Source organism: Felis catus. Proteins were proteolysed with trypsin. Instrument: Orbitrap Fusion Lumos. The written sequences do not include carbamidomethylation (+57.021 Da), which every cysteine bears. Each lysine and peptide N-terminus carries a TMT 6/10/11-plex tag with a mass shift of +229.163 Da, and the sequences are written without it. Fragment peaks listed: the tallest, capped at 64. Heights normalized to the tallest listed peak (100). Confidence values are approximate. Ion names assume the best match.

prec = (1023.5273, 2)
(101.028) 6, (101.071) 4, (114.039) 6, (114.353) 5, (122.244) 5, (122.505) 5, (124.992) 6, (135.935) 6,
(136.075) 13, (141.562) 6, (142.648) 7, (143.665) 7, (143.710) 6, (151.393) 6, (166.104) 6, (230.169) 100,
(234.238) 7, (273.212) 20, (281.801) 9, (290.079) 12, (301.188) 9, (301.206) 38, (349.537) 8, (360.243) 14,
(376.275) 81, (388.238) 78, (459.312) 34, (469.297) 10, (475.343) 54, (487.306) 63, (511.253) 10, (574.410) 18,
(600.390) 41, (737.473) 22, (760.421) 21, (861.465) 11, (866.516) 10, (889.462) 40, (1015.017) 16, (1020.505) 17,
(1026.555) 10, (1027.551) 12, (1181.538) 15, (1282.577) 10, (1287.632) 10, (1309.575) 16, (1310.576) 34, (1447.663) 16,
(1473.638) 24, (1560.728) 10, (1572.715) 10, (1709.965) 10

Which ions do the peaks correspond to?
ion	m/z
y1	376.275
y2	475.343
y3	574.410
y4	737.473
y5	866.516
y6	1026.555
b1	301.206
b2	388.238
b3	487.306
b4	600.390
b5	760.421
b6	889.462
b7	1020.505
b9	1309.575
b3-H2O	469.297
a1	273.212
a2	360.243
a3	459.312
a6	861.465
prec-NH3++	1015.017
internal CE	290.079
Y immonium	136.075
whole tag	230.169
y6 isotope	1027.551

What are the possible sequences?
ASVLCEMCEYVVK
Probability: 0.99